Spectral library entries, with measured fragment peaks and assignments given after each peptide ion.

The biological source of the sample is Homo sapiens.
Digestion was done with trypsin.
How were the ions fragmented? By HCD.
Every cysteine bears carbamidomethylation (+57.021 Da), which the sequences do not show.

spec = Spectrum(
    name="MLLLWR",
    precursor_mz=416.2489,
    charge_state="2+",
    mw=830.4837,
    peak_mz=[120.080,126.091,128.714,129.054,129.102,129.302,136.995,159.091,172.115,175.119,189.124,214.117,216.704,217.137,245.131,284.010,313.023,313.744,341.018,344.169,357.072,361.197,433.515,474.280,587.365,700.450],
    abundance=[15,7,2,4,2,2,2,5,23,9,5,4,4,68,17,5,4,4,4,7,4,7,4,31,100,27],
    ann=["","","","","","","","imm. W","","y1","","","","a2","b2","","","","","y2-17","","y2","","y3","y4","y5"]
)
Posterior probability: 99%

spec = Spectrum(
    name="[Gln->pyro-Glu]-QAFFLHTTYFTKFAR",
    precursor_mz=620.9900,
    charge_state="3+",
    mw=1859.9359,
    peak_mz=[110.071,120.081,129.066,129.102,136.076,143.117,147.112,173.128,175.119,200.139,219.150,239.114,251.151,261.162,266.149,273.119,284.008,302.150,311.171,330.145,333.192,375.201,385.222,393.226,433.742,449.220,462.249,477.214,493.278,517.779,521.324,522.267,559.287,560.299,566.363,567.804,603.324,604.317,614.983,615.655,627.327,636.329,680.290,692.875,699.350,727.356,737.336,738.383,749.397,766.404,769.431,816.916,848.468,866.477,896.466,911.442,929.459,932.501,933.508,1029.574,1033.544,1074.496,1092.517,1134.601],
    abundance=[10,100,3,20,23,3,5,5,3,3,4,4,8,5,3,4,4,3,5,9,3,5,4,26,18,4,3,11,8,3,16,10,15,5,3,11,3,3,8,3,24,31,9,12,5,4,4,3,19,5,20,4,9,58,10,11,4,4,5,3,9,4,4,14],
    ann=["imm. H","imm. F","","","imm. Y","","","","y1","","","internal HT","internal LH","y4^2","","","","a3","","b3","","","y6^2","y3","","a4","","b4","","","y4","","y9-17^2","y13^3","","y9^2","","","p-18^3","","y10-18^2","y10^2","","y11^2","","b6","","","","y12^2","y6","","","","","b8-18","b8","y7","","","y8","b9-18","b9","y9"]
)
Posterior probability: 90%